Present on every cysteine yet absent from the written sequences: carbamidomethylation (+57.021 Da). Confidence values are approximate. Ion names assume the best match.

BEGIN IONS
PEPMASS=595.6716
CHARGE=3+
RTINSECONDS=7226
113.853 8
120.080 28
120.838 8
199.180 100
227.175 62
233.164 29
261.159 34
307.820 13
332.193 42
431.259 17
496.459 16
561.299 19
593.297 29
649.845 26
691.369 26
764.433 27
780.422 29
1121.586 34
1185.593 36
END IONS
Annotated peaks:
- y4, 332.193
- y5 +V, 431.259
- y7 +M(ox)L, 691.369
- y11, 1185.593
- y11²⁺, 593.297
- y12²⁺ +I, 649.845
- b2 +II, 227.175
- y11-CH4SO, 1121.586
- y11-CH4SO²⁺, 561.299
- a2, 199.180
- internal-LF-CO, 233.164
- internal-LF, 261.159
- Imm-F, 120.080
Assignment: IILFIDEIHM(ox)LVGAGK
Reliability: probable
Runners-up: none in contention
Precursor mass error: +1.3 ppm; Bond coverage: 6 of 15; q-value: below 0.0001; Protein match: Chaperone protein ClpB (clpB, Q99VB5)

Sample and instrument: The sample was sourced from Staphylococcus aureus. Peptides were generated by digestion with trypsin. Spectra were acquired on Orbitrap Fusion Lumos.